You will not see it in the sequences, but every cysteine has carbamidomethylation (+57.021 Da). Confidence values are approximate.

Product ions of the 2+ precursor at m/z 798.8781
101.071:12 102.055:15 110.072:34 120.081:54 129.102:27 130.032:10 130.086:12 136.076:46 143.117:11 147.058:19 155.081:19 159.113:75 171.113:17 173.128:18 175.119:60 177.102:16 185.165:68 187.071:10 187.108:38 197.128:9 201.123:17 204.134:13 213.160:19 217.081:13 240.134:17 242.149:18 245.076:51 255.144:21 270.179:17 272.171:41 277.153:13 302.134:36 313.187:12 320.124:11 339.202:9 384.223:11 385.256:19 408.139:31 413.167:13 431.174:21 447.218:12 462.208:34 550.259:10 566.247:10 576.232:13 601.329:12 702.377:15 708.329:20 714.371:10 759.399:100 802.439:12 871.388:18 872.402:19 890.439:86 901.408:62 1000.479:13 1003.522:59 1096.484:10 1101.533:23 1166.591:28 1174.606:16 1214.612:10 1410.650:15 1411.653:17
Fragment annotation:
175.119: y1 +R
272.171: y2 +P
385.256: y3 +L
601.329: y5 +SE
702.377: y6 +T
759.399: y7 +G
890.439: y8 +M
1003.522: y9 +L
1166.591: y10 +Y
1410.650: y12 +DE
187.108: b2 +SV
302.134: b3 +D
431.174: b4 +E
255.144: y2-NH3
413.167: b4-H2O
576.232: b5-H2O
159.113: a2
217.081: internal-SE
245.076: internal-DE
277.153: internal-YL
408.139: internal-DEY
102.055: imm E
136.076: imm Y
1411.653: y12 iso1
Leading candidate: SVDEYLMGTSELPR (99%)
Monoisotopic mass: 1595.7501 Da
Bond coverage: 11 of 13
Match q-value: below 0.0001
Protein match: Glutamate synthase [NADPH] small chain (BB4841, A0A0H3LRU8)
Organism: Bordetella bronchiseptica
Measured neutral mass: 1595.742 Da
Residues the ladder does not order: S1-V2, S10-E11

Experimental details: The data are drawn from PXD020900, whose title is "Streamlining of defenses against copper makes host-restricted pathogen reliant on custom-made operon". Taxon: Bordetella bronchiseptica. Experimental condition: material: cells; medium: Stainer-Scholte medium. enzyme=trypsin. Mass spectrometer used: Q Exactive.